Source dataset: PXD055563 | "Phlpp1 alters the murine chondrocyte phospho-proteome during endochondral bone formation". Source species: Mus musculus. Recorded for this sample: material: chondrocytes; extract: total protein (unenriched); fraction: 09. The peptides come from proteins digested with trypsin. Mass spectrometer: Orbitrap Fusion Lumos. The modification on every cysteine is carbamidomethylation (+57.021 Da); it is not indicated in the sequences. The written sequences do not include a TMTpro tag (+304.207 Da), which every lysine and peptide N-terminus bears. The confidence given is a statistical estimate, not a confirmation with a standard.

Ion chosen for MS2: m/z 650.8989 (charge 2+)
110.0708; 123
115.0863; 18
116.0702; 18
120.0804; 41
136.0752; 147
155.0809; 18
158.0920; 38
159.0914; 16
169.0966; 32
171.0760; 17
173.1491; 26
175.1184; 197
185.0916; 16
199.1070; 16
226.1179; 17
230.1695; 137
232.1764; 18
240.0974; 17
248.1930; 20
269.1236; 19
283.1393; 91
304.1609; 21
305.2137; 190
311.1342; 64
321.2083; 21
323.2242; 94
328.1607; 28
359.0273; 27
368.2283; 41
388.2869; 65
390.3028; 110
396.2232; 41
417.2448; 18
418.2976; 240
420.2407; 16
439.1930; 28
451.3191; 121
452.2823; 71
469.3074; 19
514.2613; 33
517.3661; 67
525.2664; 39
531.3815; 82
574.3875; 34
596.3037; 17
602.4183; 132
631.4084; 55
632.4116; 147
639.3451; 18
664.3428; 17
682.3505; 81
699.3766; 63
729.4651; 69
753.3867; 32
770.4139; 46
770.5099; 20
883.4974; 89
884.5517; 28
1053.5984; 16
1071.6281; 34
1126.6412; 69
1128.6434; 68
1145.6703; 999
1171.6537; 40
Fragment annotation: {"b1": 418.2976, "y1": 175.1184, "intact tag": 305.2137, "b3": 602.4183, "a1": 390.3028, "int(PAN)": 283.1393, "y8": 883.4974, "b2": 531.3815, "y6-NH3": 682.3505, "y6": 699.3766, "y7": 770.4139, "int(PANL)": 396.2232, "int(PANLE)": 525.2664, "y1-NH3": 158.0920, "y4-NH3": 514.2613, "y7-NH3": 753.3867, "b6": 884.5517, "y2": 304.1609, "b5": 770.5099, "y3": 417.2448}
Interpretation: IIAPANLER (90%)
Mods: only the fixed ones
Formula: C52[13C]7H102N14[15N]2O16
Error: -0.2 ppm
Explained intensity: 35%
Precursor neutral mass: 1299.783 Da
Residues whose order the peaks leave open: P4-A5